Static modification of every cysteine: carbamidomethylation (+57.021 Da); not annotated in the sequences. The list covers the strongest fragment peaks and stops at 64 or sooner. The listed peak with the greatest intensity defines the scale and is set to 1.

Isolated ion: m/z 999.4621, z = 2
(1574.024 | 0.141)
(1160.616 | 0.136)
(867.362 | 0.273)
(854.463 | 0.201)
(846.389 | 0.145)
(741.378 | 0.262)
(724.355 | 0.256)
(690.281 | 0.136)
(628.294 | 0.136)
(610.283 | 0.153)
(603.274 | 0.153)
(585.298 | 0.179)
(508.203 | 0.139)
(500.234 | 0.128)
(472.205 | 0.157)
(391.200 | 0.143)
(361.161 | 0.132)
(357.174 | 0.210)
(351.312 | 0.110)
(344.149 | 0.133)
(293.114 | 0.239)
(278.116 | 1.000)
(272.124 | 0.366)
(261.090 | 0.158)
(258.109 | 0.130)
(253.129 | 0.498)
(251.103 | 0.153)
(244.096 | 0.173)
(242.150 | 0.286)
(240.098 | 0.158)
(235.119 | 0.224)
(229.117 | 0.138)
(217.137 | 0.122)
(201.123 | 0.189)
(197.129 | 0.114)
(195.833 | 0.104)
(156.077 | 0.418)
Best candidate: GVDLDQLLDMSYEQLMQ
Estimated confidence: strong
Mods: none
Precursor mass error: -1.3 ppm
Backbone bonds with an ion: 7 of 16
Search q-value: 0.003
Taxon: Homo sapiens
Precursor neutral mass: 1996.910 Da
Matched peaks: 261.090 is y2-NH3; 272.124 is b3; 278.116 is y2; 357.174 is internal LDQ; 391.200 is y3; 472.205 is internal DLDQ; 500.234 is b5; 508.203 is internal SYEQ; 610.283 is b6-H2O; 628.294 is b6; 724.355 is b7-NH3; 741.378 is b7; 854.463 is b8

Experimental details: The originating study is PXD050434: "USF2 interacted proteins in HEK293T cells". Biological source: Homo sapiens. Recorded for this sample: strain: HEK293T; material: cells; genotype: overexpression of GFP-USF2; treatment: GFP-Trap pull-down (bait GFP-USF2); extract: GFP-Trap eluate. Protease for the digest: trypsin. MS instrument: Orbitrap Exploris 240 | fragmentation: HCD.